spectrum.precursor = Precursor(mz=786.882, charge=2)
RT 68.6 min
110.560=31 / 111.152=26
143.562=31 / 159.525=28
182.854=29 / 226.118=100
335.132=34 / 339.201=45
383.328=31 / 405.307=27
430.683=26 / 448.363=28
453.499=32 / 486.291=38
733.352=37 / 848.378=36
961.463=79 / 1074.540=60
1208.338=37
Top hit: ASDPQILDSC[+57.0215]PEIK - 0.90
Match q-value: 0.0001
Protein: Pyridoxal phosphate homeostasis protein (PLPBP, A0A671TTM1)
Location: 74-87
Taxon: Sparus aurata
Precursor neutral mass: 1571.749 Da
Ions assigned: internal PQI = 339.201; y4 = 486.291; y6 = 733.352; y7 = 848.378; y8 = 961.463; y9 = 1074.540

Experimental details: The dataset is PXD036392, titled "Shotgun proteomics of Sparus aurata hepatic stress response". The analysed material came from Sparus aurata. Sample conditions: material: liver; trial: net handling; time: 45 days. Digestion of the proteins employed trypsin. Source instrument: Q Exactive.